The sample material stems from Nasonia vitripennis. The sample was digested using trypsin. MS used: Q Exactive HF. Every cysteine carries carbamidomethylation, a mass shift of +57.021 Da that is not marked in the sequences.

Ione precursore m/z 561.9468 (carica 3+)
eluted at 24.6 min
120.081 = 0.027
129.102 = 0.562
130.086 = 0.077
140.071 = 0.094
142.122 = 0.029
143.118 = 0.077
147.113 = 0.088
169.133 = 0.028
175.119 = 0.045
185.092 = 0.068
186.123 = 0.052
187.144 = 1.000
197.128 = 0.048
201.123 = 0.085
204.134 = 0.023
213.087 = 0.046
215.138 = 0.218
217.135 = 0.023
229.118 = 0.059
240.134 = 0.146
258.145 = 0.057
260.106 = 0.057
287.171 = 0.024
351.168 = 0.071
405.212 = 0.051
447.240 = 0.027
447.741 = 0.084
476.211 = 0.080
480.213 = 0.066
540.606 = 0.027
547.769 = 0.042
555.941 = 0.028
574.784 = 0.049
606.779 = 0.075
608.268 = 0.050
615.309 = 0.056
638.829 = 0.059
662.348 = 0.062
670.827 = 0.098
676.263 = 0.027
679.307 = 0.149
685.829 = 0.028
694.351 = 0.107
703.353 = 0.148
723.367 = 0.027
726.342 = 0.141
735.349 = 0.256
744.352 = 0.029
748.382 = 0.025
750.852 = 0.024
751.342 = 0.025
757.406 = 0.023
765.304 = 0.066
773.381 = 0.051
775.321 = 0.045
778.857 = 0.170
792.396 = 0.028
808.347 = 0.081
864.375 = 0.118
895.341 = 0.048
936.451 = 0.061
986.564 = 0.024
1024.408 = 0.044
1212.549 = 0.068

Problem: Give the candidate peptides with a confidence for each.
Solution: TIEKFEKEAQEM[+15.9949]GK, near certain

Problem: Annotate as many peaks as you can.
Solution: 120.081 is Imm-F, 129.102 is y1-18, 130.086 is y1-17, 147.113 is y1, 186.123 is y2-18, 187.144 is a2, 197.128 is b2-18, 204.134 is y2, 215.138 is b2, 240.134 is int. EK-18, 258.145 is int. EK, 287.171 is y3-64, 351.168 is y3, 405.212 is int. EKF, 480.213 is y4, 555.941 is prec-18^3, 574.784 is y10-64^2, 606.779 is y10^2, 608.268 is y5, 615.309 is y6-64, 638.829 is y11-64^2, 670.827 is y11^2, 679.307 is y6, 703.353 is y12-64^2, 726.342 is y12-18^2, 735.349 is y12^2, 744.352 is y7-64, 748.382 is b6, 808.347 is y7, 936.451 is y8, 1212.549 is y10

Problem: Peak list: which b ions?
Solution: b2 and b6.

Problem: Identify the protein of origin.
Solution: Elongation factor 1-alpha (100114989, A0A7M7G2S6), residues 38 to 51; it is shared, with other genes numbering 1.